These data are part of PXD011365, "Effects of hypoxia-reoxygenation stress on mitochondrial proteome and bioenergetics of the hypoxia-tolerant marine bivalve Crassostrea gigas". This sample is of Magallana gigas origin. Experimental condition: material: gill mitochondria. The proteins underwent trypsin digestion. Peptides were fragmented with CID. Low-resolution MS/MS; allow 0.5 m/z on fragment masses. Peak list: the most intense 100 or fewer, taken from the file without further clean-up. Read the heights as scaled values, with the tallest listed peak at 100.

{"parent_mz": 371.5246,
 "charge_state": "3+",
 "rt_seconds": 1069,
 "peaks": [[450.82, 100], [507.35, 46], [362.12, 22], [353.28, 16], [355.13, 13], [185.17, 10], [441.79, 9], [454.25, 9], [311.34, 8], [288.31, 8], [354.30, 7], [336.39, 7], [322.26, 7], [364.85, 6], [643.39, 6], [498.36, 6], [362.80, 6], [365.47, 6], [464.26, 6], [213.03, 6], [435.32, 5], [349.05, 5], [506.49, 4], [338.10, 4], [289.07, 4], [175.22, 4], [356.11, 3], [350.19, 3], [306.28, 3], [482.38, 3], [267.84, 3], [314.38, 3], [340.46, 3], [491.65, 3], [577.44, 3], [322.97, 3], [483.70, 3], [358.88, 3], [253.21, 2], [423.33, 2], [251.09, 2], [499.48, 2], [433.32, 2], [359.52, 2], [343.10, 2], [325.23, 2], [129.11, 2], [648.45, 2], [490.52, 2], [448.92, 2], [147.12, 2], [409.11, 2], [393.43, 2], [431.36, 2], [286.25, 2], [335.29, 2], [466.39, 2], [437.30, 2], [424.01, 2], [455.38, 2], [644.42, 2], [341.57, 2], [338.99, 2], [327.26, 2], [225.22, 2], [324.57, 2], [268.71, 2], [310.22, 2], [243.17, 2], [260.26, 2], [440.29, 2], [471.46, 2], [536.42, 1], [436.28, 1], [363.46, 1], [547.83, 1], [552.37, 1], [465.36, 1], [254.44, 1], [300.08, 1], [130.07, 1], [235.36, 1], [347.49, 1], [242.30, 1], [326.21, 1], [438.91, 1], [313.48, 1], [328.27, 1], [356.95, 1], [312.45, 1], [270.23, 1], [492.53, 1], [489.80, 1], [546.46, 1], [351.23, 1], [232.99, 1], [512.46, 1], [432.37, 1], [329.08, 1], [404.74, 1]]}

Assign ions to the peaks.
147.12: y1, 349.05: y3, 464.26: y4, 450.82: y8^2, 507.35: y9^2, 213.03: b2, 441.79: y8-H2O^2, 185.17: a2, 465.36: y4+i

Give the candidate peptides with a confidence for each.
VIDHALDSDK - high, 99%